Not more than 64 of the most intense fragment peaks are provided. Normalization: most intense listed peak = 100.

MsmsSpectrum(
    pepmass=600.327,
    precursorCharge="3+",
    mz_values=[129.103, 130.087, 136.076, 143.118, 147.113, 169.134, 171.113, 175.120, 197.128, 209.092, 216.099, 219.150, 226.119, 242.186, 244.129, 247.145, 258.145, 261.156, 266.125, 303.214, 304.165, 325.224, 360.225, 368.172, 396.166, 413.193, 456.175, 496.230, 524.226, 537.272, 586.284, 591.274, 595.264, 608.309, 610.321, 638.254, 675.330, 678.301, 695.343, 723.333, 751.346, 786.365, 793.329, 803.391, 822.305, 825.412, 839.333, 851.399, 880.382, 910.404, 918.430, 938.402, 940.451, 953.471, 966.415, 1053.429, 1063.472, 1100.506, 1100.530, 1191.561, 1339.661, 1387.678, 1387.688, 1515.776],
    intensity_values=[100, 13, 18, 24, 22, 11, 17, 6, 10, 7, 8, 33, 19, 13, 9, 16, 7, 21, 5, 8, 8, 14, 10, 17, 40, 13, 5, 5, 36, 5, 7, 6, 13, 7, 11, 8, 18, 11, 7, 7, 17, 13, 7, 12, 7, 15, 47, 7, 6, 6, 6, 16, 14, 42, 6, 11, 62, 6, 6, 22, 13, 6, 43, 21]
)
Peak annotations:
* 147.11 = y1 +K
* 537.27 = y4 +FNE
* 608.31 = y5 +A
* 723.33 = y6 +D
* 851.40 = y7 +Q
* 966.42 = y8 +D
* 1063.47 = y9 +P
* 1191.56 = y10 +K
* 1387.69 = y12 +PV
* 1515.78 = y13 +K
* 171.11 = b2 +AV
* 129.10 = y1-H2O
* 130.09 = y1-NH3
* 258.15 = y2-H2O
* 591.27 = y5-NH3
* 143.12 = a2
* 325.22 = int. KPV
* 456.18 = int. PDQD
Assignment: AVIKPVKPDQDAFNEK (confidence 0.98)
PTMs: none
Calculated monoisotopic mass: 1797.9625 Da
Protein's organism: Sordaria macrospora
Observed mass: 1797.959 Da
Residues whose order the peaks leave open: A1-V2, P5-V6, F13-E15

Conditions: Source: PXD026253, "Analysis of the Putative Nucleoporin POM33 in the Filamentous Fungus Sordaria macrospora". The biological source of the sample is Sordaria macrospora. Sample details: material: mycelium; medium: biomalt maize medium (BMM), liquid; time: 3 days growth; extract: anti-TagRFP-T pulldown, in-gel tryptic digest. Enzyme used for proteolysis: trypsin. Spectra were acquired on Q Exactive HF. These are deconvoluted peaks, so an ion of higher charge, the precursor included, can appear at its 1+ m/z.